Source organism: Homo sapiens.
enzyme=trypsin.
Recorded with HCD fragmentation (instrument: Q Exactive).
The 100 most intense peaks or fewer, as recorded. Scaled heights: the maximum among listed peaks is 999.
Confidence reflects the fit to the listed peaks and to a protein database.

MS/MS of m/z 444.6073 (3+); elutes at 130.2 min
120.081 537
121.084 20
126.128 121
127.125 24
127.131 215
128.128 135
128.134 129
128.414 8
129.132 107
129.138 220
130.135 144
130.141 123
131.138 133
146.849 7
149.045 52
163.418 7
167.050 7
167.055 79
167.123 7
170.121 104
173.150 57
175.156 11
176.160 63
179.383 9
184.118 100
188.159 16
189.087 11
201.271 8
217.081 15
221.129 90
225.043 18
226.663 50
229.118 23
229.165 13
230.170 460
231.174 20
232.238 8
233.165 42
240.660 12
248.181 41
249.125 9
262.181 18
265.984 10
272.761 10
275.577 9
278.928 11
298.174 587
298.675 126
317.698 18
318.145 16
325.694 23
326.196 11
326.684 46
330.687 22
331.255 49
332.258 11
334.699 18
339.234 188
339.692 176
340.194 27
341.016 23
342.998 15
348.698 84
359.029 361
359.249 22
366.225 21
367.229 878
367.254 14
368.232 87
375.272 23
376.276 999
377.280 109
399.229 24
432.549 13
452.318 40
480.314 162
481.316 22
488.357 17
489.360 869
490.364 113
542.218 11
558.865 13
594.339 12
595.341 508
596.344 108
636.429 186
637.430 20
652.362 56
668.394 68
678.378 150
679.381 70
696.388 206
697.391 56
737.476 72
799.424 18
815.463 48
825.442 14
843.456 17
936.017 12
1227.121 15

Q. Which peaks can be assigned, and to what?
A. y1 +K(tmt) 376.276; y2 +L 489.360; y3 +F 636.429; y4 +T 737.476; b1 +(tmt)-H 367.229; b1++ 184.118; b2 +L 480.314; b2++ 240.660; b3 +D 595.341; b3++ 298.174; b4 +T 696.388; b4++ 348.698; b5 +F 843.456; y1-NH3 359.249; b4-H2O 678.378; b4-H2O++ 339.692; b5-H2O 825.442; a1 339.234; a2 452.318; a4 668.394; a5 815.463; int. DT-CO 189.087; int. DT 217.081; int. TF-CO 221.129; int. LD 229.118; int. TF 249.125; immonium F 120.081; intact tag 230.170; reporter 126.128; reporter 127.125; reporter 127.131; reporter 128.128; reporter 128.134; reporter 129.132; reporter 129.138; reporter 130.135; reporter 130.141; reporter 131.138; immonium F M+1 121.084; intact tag M+1 231.174; b3++ M+1 298.675; b4-H2O++ M+1 340.194; b1 M+1 368.232; y1 M+1 377.280; b2 M+1 481.316; y2 M+1 490.364; b3 M+1 596.344; y3 M+1 637.430; b4-H2O M+1 679.381; b4 M+1 697.391

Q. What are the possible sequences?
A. (tmt)-HLDTFLK(tmt)
Est. probability: 0.99